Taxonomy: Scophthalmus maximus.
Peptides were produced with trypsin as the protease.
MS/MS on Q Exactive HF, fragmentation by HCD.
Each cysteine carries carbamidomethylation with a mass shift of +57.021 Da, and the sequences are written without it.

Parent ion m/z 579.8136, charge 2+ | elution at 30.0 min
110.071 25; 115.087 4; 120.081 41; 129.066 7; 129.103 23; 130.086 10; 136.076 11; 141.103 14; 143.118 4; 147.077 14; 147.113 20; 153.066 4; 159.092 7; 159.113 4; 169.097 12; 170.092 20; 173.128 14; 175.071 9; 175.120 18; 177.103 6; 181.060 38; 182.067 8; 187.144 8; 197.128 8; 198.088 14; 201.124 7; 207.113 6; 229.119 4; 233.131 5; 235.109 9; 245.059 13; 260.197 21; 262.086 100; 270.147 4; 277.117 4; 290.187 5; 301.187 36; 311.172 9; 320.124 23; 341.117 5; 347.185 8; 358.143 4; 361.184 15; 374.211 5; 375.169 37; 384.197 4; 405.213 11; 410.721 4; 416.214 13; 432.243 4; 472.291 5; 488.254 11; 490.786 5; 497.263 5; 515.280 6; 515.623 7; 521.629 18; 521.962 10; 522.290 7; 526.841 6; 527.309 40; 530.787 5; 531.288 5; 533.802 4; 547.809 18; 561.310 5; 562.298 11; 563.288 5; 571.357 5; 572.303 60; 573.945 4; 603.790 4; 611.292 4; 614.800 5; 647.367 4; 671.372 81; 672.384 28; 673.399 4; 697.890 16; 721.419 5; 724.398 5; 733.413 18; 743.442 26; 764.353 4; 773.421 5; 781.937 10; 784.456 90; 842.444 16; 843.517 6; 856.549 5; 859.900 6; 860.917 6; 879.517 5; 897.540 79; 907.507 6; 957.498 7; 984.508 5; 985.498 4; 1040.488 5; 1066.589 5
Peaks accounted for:
* 129.103 = y1-H2O
* 130.086 = y1-NH3
* 147.113 = y1
* 198.088 = b2-CH4SO
* 245.059 = b2-NH3
* 262.086 = b2
* 301.187 = y3
* 311.172 = b3-CH4SO
* 358.143 = b3-NH3
* 374.211 = internal-M[Oxidation]LL
* 375.169 = b3
* 416.214 = y4
* 488.254 = b4
* 515.280 = y5
* 572.303 = y6
* 671.372 = y7
* 784.456 = y8
* 897.540 = y9
ID: NM[Oxidation]LLVGVDGPK
Conf.: 99%
Mass error: +1.0 ppm; Explained intensity: 43%; Cleavages seen: 8 of 10; Observed mass: 1157.613 Da; Order not shown by the fragments: N1-M2, G9-P10